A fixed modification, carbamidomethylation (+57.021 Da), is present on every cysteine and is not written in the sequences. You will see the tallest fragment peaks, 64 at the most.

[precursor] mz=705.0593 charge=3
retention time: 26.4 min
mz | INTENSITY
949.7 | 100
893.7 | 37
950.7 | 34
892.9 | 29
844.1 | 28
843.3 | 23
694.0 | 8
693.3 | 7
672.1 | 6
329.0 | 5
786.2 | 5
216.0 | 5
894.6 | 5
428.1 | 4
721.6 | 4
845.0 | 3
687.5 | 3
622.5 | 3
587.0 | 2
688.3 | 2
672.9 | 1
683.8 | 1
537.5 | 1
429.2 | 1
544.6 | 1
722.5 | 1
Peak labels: [(216.0, "b2"), (329.0, "b3"), (428.1, "b4"), (429.2, "b4 isotope"), (587.0, "y10^2+"), (622.5, "y11^2+"), (672.1, "b6"), (721.6, "y13^2+"), (786.2, "y14^2+"), (843.3, "y15^2+ or y7-17"), (892.9, "y16^2+"), (949.7, "y17^2+")]
Interpretation: SQLVDEVVAVVNTDVITRR, probability 90%
Elemental formula: C90H157N27O31; Monoisotopic mass: 2112.1539 Da; Precursor error: +1.0 ppm; Backbone bonds with an ion: 7 of 18; Protein: Chaperone SurA (surA, A0A7X2HL35); Location: 88-106; Order not shown by the fragments: S1-Q2, V10-R19

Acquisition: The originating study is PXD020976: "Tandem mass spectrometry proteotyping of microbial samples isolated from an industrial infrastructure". Microbial isolates from water of two industrial radionuclide storage pools were cultured and identified by tandem mass spectrometry proteotyping (phylopeptidomics). Each isolate proteome was analysed to determine its taxonomy, with no experimental comparison between conditions. The enzyme used for digestion was trypsin. The measurements were made on LTQ Orbitrap. Low-resolution MS/MS; allow 0.5 m/z on fragment masses.